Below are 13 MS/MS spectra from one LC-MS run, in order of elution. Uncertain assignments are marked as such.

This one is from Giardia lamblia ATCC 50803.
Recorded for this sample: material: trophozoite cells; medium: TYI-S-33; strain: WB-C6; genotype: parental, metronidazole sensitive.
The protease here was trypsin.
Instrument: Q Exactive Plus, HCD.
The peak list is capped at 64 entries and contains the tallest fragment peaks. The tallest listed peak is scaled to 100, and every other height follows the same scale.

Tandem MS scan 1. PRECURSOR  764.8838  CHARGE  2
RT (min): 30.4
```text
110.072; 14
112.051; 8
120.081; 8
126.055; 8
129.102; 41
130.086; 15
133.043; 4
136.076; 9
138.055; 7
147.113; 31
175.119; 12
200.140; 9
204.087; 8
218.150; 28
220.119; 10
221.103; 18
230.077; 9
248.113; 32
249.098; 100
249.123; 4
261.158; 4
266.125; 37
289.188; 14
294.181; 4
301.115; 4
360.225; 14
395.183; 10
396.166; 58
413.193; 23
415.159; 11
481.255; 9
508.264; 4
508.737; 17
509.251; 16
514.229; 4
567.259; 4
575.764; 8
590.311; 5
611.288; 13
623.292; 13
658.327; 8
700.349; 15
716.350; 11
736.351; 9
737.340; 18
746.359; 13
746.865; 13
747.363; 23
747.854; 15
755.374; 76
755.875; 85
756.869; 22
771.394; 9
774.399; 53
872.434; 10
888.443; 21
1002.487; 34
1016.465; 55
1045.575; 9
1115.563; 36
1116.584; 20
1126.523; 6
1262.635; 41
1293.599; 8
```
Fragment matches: 110.072 -> imm(H), 120.081 -> imm(F), 129.102 -> y1-H2O, 130.086 -> y1-NH3, 147.113 -> y1, 200.140 -> y2-H2O, 218.150 -> y2, 248.113 -> b2-H2O, 249.098 -> b2-NH3, 261.158 -> int(FL), 266.125 -> b2, 289.188 -> y3, 360.225 -> y4, 395.183 -> b3-H2O, 396.166 -> b3-NH3, 413.193 -> b3, 508.264 -> b4-H2O, 509.251 -> b4-NH3, 575.764 -> b10-H2O²⁺, 590.311 -> y6, 611.288 -> b11-H2O²⁺, 623.292 -> b5-NH3, 700.349 -> y13²⁺, 736.351 -> b6-H2O, 737.340 -> b6-NH3, 755.374 -> precursor-H2O²⁺, 755.875 -> precursor-NH3²⁺, 774.399 -> y8, 888.443 -> y9, 1002.487 -> y10, 1115.563 -> y11, 1262.635 -> y12, 1293.599 -> b12-NH3
Candidates:
#1 QHFLNNPSTEAAAK via the M+1 peak - high, 99%
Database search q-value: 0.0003 | Source protein: phenylalanine--tRNA ligase (GL50803_0012162, A8BZP3) | Stretches of unproven order: P7-S8, T9-E10

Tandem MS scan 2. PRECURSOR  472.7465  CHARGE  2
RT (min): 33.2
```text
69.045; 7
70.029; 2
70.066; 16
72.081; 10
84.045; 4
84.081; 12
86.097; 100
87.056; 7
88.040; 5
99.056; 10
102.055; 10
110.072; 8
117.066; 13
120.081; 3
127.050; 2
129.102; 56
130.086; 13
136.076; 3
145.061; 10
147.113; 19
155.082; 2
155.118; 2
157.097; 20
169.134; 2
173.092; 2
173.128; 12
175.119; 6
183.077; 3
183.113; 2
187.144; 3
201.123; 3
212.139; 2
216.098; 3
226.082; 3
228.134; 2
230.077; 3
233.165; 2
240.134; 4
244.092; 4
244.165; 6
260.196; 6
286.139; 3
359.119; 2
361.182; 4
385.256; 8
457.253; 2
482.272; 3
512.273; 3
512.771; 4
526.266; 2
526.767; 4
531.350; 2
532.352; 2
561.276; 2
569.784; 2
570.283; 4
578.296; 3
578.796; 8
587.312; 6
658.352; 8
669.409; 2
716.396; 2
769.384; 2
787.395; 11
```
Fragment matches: 70.066 -> imm(P), 72.081 -> imm(V), 84.045 -> imm(E-H2O), 86.097 -> imm(L/I), 88.040 -> imm(D), 102.055 -> imm(E), 129.102 -> a2, 157.097 -> b2, 175.119 -> y1, 228.134 -> y4-NH3²⁺, 286.139 -> b3, 385.256 -> y3, 570.283 -> y5-NH3, 587.312 -> y5, 658.352 -> y6, 787.395 -> y7
Candidates:
#1 GVEADSPLR via the M+1 peak - fairly high, 95%
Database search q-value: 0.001 | Source protein: Ankyrin repeat protein 1 (GL50803_0014679, A0A644F065) | Stretches of unproven order: G1-V2, D5-S6, P7-L8

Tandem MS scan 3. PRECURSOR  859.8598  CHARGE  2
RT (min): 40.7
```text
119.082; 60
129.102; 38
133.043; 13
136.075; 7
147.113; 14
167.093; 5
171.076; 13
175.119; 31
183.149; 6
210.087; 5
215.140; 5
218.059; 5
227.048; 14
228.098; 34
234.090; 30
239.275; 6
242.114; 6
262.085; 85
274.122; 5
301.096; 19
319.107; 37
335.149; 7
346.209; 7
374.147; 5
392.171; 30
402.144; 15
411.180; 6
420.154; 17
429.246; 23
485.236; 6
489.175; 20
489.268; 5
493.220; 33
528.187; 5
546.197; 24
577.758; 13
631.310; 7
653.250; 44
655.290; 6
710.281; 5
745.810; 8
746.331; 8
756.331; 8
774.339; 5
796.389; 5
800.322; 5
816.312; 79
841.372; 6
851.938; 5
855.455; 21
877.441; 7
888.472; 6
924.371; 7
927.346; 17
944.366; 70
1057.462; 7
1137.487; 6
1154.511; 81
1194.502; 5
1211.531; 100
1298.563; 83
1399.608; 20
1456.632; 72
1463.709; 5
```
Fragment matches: 133.043 -> imm(C(cam)), 136.075 -> imm(Y), 175.119 -> y1, 218.059 -> int(C(cam)G), 234.090 -> a2, 242.114 -> int(SGP), 262.085 -> b2, 301.096 -> b3-H2O, 319.107 -> b3, 335.149 -> y2, 392.171 -> y3, 402.144 -> b4-H2O, 420.154 -> b4, 489.175 -> b5-H2O, 493.220 -> y4, 546.197 -> b6-H2O, 577.758 -> y9²⁺, 653.250 -> y5, 756.331 -> b8-H2O, 774.339 -> b8, 800.322 -> y14-NH3²⁺, 816.312 -> y6, 927.346 -> y7-NH3, 944.366 -> y7, 1057.462 -> y8, 1137.487 -> y9-NH3, 1154.511 -> y9, 1194.502 -> y10-NH3, 1211.531 -> y10, 1298.563 -> y11, 1399.608 -> y12, 1456.632 -> y13
Candidates:
#1 TC(cam)GTSGPIQYC(cam)TGC(cam)R via the M+1 peak - high, 99%
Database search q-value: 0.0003 | Source protein: High cysteine membrane protein (GL50803_0025238, A8BE67) | Stretches of unproven order: T1-C2

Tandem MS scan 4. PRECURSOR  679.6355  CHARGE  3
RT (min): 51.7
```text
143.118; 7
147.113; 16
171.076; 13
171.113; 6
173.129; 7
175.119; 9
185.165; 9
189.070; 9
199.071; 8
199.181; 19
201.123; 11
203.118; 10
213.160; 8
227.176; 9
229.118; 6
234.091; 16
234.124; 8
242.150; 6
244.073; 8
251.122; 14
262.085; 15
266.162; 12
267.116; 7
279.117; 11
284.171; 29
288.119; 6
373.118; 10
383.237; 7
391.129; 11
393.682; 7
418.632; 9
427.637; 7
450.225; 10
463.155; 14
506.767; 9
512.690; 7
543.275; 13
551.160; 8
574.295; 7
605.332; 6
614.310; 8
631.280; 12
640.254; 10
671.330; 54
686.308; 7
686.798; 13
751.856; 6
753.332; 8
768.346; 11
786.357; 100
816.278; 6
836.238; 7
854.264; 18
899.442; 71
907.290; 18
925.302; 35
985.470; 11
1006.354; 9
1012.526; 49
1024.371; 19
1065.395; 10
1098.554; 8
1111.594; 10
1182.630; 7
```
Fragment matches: 143.118 -> int(AV-CO), 147.113 -> y1, 171.113 -> int(AV), 185.165 -> int(VL-CO), 199.181 -> int(LI-CO), 201.123 -> int(ID-CO), 213.160 -> int(VL), 227.176 -> int(LI), 229.118 -> int(ID), 234.091 -> a2, 244.073 -> b2-H2O, 262.085 -> b2, 266.162 -> y2-H2O, 284.171 -> y2, 288.119 -> int(SEA), 373.118 -> b3-H2O, 383.237 -> y3, 391.129 -> b3, 393.682 -> y7²⁺, 450.225 -> y8²⁺, 506.767 -> y9²⁺, 543.275 -> y4, 551.160 -> b4, 614.310 -> y5, 671.330 -> y6, 768.346 -> y7-H2O, 786.357 -> y7, 854.264 -> b7, 899.442 -> y8, 907.290 -> b8-H2O, 925.302 -> b8, 1006.354 -> b9-H2O, 1012.526 -> y9, 1024.371 -> b9, 1111.594 -> y10, 1182.630 -> y11
Candidates:
#1 C(cam)TEC(cam)SSEAVLIDGAC(cam)VHK via the M+1 peak - high, 99%
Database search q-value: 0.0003 | Source protein: Neurogenic locus notch homolog protein (GL50803_0016322, A8BIQ0) | Stretches of unproven order: C1-T2, S5-E7

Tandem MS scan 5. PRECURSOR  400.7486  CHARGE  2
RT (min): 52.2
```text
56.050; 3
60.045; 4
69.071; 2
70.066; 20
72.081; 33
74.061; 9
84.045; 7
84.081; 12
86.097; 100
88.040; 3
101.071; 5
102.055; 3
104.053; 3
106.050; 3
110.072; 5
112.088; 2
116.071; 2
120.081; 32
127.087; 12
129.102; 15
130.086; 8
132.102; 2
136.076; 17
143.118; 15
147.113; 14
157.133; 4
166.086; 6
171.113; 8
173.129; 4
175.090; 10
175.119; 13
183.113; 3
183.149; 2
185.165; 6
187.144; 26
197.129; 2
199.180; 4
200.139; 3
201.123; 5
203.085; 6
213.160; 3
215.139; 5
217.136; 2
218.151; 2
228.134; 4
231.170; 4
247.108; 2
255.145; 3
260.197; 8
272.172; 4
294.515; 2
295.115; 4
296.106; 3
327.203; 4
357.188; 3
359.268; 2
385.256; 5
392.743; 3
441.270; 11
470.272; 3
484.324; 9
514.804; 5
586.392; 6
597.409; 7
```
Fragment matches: 70.066 -> imm(P), 72.081 -> imm(V), 86.097 -> imm(L/I), 104.053 -> imm(M), 112.088 -> imm(R-NH3), 175.090 -> a2, 175.119 -> y1, 203.085 -> b2, 255.145 -> y2-NH3, 272.172 -> y2, 385.256 -> y3, 484.324 -> y4, 597.409 -> y5
Candidates:
#1 AMIVIPR via the M+1 peak - medium, 80%

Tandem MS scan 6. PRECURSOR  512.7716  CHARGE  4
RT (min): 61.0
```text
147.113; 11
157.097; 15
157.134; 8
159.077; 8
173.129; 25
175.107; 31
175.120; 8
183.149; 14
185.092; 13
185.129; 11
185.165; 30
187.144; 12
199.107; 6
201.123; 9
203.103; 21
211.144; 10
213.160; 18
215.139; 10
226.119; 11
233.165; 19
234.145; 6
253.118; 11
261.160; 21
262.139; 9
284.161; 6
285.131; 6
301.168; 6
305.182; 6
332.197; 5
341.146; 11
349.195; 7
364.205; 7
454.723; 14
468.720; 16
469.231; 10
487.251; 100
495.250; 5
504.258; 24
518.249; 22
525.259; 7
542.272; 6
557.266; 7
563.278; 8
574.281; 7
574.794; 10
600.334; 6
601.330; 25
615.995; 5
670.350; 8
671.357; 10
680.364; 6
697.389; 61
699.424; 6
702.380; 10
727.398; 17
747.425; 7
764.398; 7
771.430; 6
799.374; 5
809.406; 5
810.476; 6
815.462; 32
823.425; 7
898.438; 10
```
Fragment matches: 147.113 -> y1, 175.107 -> a2, 185.092 -> b2-H2O, 203.103 -> b2, 262.139 -> y2, 284.161 -> b3-H2O, 341.146 -> int(PQD), 349.195 -> y6²⁺, 487.251 -> y4, 600.334 -> y5, 680.364 -> y6-NH3, 697.389 -> y6, 810.476 -> y7
Candidates:
#1 TTVGTFHVAEGHLPIPQDK via the M+1 peak - fairly high, 90%
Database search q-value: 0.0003 | Source protein: PPi-type phosphoenolpyruvate carboxykinase lobe 2 domain-containing protein (GL50803_00101278, A8BEQ2) | Stretches of unproven order: V3-H12, P16-Q17

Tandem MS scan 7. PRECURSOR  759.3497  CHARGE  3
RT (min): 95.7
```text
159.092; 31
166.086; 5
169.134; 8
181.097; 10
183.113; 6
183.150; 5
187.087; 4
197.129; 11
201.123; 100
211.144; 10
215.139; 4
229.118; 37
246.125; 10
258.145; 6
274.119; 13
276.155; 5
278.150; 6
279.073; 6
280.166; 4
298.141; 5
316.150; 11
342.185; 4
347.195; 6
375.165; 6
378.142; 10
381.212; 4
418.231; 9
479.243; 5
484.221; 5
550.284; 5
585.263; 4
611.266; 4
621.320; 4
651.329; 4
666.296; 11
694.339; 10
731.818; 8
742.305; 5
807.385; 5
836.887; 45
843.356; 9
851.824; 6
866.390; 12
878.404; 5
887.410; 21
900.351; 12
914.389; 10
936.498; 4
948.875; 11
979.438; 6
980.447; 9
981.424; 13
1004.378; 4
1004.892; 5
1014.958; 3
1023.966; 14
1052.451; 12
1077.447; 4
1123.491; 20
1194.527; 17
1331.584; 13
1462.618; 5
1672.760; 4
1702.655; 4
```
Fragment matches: 159.092 -> imm(W), 183.150 -> int(PL-CO), 201.123 -> a2, 211.144 -> int(PL), 229.118 -> b2, 246.125 -> int(SW-CO), 258.145 -> y2-H2O, 274.119 -> int(SW), 276.155 -> y2, 298.141 -> b3-H2O, 316.150 -> b3, 342.185 -> int(PLM), 347.195 -> y3, 375.165 -> int(SWT), 418.231 -> y4, 479.243 -> int(PLMH), 484.221 -> b4-H2O, 550.284 -> int(PLMHA), 585.263 -> b5-H2O, 621.320 -> int(PLMHAA), 666.296 -> y13²⁺, 694.339 -> y6, 731.818 -> y14²⁺, 836.887 -> y16²⁺, 866.390 -> y8, 878.404 -> y17-H2O²⁺, 887.410 -> y17²⁺, 980.447 -> y18²⁺, 981.424 -> y9, 1014.958 -> y19-H2O²⁺, 1023.966 -> y19²⁺, 1052.451 -> y10, 1123.491 -> y11, 1194.527 -> y12, 1331.584 -> y13, 1462.618 -> y14, 1672.760 -> y16
Candidates:
#1 DLSWTPLMHAAADGDFEAAEK via the M+1 peak - high, 99%
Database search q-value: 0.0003 | Source protein: Ankyrin repeat protein 1 (GL50803_00102813, A8BAG8) | Stretches of unproven order: D1-L2, P6-L7, G14-D15, F16-E17, E20-K21

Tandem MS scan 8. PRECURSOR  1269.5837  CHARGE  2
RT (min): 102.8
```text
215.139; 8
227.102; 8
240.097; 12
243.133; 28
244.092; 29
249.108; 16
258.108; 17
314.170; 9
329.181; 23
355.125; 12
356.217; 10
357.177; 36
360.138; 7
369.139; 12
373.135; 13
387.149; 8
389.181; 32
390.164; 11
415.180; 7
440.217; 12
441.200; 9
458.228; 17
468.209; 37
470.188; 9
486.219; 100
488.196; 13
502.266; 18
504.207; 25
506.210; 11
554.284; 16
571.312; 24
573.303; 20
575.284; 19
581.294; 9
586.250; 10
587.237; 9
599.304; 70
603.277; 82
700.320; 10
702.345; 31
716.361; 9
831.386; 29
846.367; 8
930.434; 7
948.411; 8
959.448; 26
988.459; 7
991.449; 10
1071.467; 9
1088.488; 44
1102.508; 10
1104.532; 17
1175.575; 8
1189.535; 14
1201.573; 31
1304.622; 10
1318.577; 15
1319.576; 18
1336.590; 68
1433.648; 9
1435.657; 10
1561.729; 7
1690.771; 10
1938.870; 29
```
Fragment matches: 215.139 -> int(IE-CO), 227.102 -> int(PE), 240.097 -> int(EQ-H2O), 243.133 -> int(IE), 244.092 -> b3, 249.108 -> y2, 258.108 -> int(EQ), 314.170 -> int(LAE), 329.181 -> a4, 356.217 -> int(IEI), 357.177 -> b4, 360.138 -> y3-H2O, 369.139 -> int(EEQ-H2O), 387.149 -> int(EEQ), 389.181 -> int(PYQ), 390.164 -> int(PEY), 415.180 -> int(GDIE), 468.209 -> b5-H2O, 486.219 -> b5, 488.196 -> y4-H2O, 502.266 -> int(PYQL), 504.207 -> int(PEYN), 506.210 -> y4, 571.312 -> a6, 573.303 -> int(PYQLA), 581.294 -> b6-H2O, 599.304 -> b6, 603.277 -> int(PEYNV), 702.345 -> int(PYQLAE), 948.411 -> y8, 988.459 -> b9, 1102.508 -> b10, 1201.573 -> b11, 1318.577 -> y11-H2O, 1319.576 -> y11-H2O iso1, 1336.590 -> y11, 1435.657 -> y12, 1938.870 -> y16
Candidates:
#1 AGDIEIPEYNVPYQLAEEQETE via the M+1 peak - fairly high, 90%
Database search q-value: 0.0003 | Source protein: Ribosomal protein L12 (GL50803_0014938, A8B8F8) | Stretches of unproven order: A1-D3, P7-Y9, P12-Q14, L15-E18, Q19-E20, T21-E22

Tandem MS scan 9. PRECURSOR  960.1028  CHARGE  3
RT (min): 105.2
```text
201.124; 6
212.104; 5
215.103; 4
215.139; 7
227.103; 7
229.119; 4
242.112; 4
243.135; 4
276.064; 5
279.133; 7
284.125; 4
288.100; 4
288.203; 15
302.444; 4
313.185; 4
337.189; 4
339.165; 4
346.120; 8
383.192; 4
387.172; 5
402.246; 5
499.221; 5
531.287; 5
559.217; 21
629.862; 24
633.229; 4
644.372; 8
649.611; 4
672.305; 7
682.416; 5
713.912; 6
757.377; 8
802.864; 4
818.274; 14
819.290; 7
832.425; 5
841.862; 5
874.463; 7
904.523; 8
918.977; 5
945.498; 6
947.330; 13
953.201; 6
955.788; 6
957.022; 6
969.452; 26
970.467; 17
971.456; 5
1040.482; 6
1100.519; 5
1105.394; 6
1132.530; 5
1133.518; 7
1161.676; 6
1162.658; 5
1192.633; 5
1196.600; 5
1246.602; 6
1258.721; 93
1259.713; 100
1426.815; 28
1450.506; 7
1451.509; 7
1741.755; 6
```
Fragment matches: 242.112 -> int(PGS), 276.064 -> b2, 284.125 -> int(GPE), 288.203 -> y2, 383.192 -> int(GPEV), 402.246 -> y3, 531.287 -> y4, 629.862 -> y11²⁺, 644.372 -> y5, 713.912 -> y13²⁺, 818.274 -> b7, 904.523 -> y7, 947.330 -> b8, 1105.394 -> b10, 1161.676 -> y10, 1258.721 -> y11, 1426.815 -> y13, 1451.509 -> b13
Candidates:
#1 DC(cam)C(cam)GPEVESAC(cam)AN(deam)PAPGSIFLLENLR via the M+1 peak - low, 55%
#2 DC(cam)C(cam)GPEVESAC(cam)ANPAPGSIFLLENLR via the M+2 peak - very low, 35%
Source protein: Phosphoglycerate kinase (GL50803_0090872, A8BGV6)

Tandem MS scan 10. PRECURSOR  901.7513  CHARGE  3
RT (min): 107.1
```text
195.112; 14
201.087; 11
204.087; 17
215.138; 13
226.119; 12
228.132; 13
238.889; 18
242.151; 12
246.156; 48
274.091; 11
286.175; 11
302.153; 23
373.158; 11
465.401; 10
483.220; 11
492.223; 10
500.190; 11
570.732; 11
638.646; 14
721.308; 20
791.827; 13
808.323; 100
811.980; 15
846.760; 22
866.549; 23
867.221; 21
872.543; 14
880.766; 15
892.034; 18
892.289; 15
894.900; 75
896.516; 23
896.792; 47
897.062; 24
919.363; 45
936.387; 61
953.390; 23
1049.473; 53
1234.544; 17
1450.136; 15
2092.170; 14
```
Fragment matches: 246.156 -> y2, 302.153 -> b3, 492.223 -> y4, 808.323 -> y7, 919.363 -> y8-NH3, 936.387 -> y8, 1049.473 -> y9, 1234.544 -> y11
Candidates:
#1 MGIVNSIFNSQFENALQSNDMDAR via the M+2 peak - fairly high, 90%
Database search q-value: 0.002 | Source protein: Vacuolar protein sorting 24 (GL50803_007323, A8BHQ3) | Stretches of unproven order: M1-I3, V4-E13, N14-A15, S18-D20, M21-D22, A23-R24

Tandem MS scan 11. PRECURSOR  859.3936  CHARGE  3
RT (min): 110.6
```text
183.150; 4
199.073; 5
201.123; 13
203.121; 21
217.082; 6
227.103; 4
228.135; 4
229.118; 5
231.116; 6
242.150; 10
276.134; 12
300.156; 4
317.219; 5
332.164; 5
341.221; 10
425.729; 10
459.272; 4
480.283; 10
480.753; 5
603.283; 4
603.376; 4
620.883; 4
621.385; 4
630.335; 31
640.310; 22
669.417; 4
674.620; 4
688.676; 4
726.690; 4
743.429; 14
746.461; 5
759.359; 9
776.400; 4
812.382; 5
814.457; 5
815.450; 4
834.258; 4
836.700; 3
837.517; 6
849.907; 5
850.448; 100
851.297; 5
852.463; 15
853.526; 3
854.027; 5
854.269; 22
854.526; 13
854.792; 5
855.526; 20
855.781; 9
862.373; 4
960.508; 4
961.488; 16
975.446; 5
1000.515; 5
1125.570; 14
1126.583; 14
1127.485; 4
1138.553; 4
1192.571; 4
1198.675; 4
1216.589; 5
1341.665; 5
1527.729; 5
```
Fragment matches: 203.121 -> a2, 231.116 -> b2, 317.219 -> y3, 332.164 -> b3, 425.729 -> y7²⁺, 480.283 -> y4, 640.310 -> y5, 850.448 -> y7, 862.373 -> b8, 961.488 -> y8-NH3, 1125.570 -> y9, 1126.583 -> y9 iso1, 1341.665 -> y11, 1527.729 -> y13
Candidates:
#1 MVTMDGLNWGESEFQPLC(cam)YGLK via the M+1 peak - fairly high, 90%
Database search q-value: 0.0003 | Source protein: Translation elongation factor 1-beta (GL50803_0013561, A8BZ22) | Stretches of unproven order: M1-V2, M4-N8, G10-E11, S12-E13, F14-Q15, P16-L17, G20-K22

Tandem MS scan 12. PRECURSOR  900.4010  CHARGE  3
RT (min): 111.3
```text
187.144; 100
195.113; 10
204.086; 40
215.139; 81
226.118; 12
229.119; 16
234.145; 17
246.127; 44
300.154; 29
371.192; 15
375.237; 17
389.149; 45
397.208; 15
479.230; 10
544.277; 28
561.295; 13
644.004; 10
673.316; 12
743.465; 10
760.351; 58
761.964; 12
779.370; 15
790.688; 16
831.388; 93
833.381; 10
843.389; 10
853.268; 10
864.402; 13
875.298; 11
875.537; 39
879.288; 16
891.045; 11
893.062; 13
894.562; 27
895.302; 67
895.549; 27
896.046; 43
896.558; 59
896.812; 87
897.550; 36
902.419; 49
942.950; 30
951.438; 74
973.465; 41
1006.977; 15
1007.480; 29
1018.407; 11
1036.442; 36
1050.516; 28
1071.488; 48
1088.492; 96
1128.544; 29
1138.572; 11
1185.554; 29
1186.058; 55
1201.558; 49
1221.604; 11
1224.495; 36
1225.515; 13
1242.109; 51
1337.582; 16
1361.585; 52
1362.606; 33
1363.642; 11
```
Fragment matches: 234.145 -> y2, 300.154 -> b3, 371.192 -> b4, 389.149 -> int(C(cam)ID), 397.208 -> y3, 544.277 -> y4, 673.316 -> y5, 760.351 -> y6, 831.388 -> y7, 902.419 -> y8, 973.465 -> y9, 1036.442 -> b10, 1088.492 -> y10, 1201.558 -> y11, 1224.495 -> b12, 1337.582 -> b13, 1361.585 -> y12
Candidates:
#1 AIDAC(cam)GYN(deam)GLMGIC(cam)IDAAASEFYSK via the M+1 peak - fairly high, 90%
Source protein: phosphopyruvate hydratase (GL50803_0011118, E2RTS6) | Stretches of unproven order: A1-D3, C5-L10, M11-G12, S24-K25

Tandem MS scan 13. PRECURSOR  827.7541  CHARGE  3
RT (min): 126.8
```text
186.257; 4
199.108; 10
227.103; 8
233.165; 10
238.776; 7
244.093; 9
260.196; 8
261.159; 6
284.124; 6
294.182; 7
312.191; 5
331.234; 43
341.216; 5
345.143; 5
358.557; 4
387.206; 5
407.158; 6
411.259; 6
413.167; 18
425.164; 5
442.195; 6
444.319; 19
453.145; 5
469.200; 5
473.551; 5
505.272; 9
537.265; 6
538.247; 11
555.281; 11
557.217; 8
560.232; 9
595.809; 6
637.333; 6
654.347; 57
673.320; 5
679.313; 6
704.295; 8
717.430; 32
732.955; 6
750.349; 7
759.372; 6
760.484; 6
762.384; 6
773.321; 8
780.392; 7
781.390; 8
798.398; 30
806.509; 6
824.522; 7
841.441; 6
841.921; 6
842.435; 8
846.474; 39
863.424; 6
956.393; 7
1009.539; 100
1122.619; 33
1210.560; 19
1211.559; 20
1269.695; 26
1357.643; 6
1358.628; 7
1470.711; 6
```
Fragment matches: 199.108 -> int(PT), 227.103 -> int(PE), 233.165 -> int(FI-CO), 244.093 -> b2, 260.196 -> y2, 261.159 -> int(FI), 284.124 -> int(PEG), 294.182 -> int(PTL-H2O), 312.191 -> int(PTL), 331.234 -> y3, 387.206 -> int(C(cam)LL), 411.259 -> int(PTLV), 413.167 -> int(PEGE), 425.164 -> b4-NH3, 442.195 -> b4, 444.319 -> y4, 453.145 -> int(YEC(cam)), 505.272 -> y8²⁺, 537.265 -> b5-H2O, 538.247 -> b5-NH3, 555.281 -> b5, 560.232 -> int(PEGEF), 654.347 -> b6, 673.320 -> int(PEGEFI), 717.430 -> y6, 780.392 -> b8-H2O, 781.390 -> b8-H2O iso1, 798.398 -> b8, 841.441 -> y14²⁺, 846.474 -> y7, 1009.539 -> y8, 1122.619 -> y9, 1210.560 -> b12, 1211.559 -> b12 iso1, 1269.695 -> y10, 1357.643 -> b13, 1470.711 -> b14
Candidates:
#1 QDPTLVGSPEGEFIYEC(cam)LLALK via the M+2 peak - high, 99%
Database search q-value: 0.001 | Source protein: Alpha-snap (GL50803_0016521, A8BRX7) | Stretches of unproven order: Q1-D2, P3-T4, G7-S8, P9-E12, C17-L18, L21-K22